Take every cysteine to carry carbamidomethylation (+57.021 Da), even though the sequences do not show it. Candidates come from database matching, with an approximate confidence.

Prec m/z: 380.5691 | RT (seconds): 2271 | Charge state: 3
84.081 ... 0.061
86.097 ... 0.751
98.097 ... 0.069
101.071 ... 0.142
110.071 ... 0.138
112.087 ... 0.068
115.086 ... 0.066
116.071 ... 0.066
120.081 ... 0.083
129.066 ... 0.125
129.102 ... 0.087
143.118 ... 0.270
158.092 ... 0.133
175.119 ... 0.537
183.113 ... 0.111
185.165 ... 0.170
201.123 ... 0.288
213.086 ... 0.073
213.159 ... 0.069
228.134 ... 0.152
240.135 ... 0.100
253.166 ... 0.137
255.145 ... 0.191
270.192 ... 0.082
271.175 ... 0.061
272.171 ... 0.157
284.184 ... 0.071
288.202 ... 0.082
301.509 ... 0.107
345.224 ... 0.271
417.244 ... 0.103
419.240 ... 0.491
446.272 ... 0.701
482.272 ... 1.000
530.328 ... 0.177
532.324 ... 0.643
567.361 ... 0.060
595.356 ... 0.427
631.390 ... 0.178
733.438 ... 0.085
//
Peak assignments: 86.097 = imm. L/I, 112.087 = imm. R-17, 158.092 = y1-17, 175.119 = y1, 183.113 = int VT-18, 185.165 = int LV-28, 201.123 = int VT, 213.086 = int PD, 213.159 = int LV, 253.166 = b2-17, 270.192 = b2, 271.175 = y2-17, 288.202 = y2, 345.224 = y3, 446.272 = y4, 482.272 = b4, 567.361 = a5, 595.356 = b5
Proposed peptides: {"IRPDLVTGLR": "99%"}
Modifications: none; Formula: C50H90N16O14; Theoretical neutral mass: 1138.6822 Da; Precursor error: +2.8 ppm; Explained intensity: 59%; Order not shown by the fragments: I1-R2, P3-D4
Probable second peptide in the scan: GAVLFPR (2+), giving 129.066 = b2, 228.134 = b3, 272.171 = y2, 419.240 = y3, 532.324 = y4, 631.390 = y5

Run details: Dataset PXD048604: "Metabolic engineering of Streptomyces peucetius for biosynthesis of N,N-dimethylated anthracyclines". The sample was sourced from Streptomyces peucetius subsp. caesius. The enzyme used for digestion was trypsin. Data were collected with HCD fragmentation on Q Exactive HF.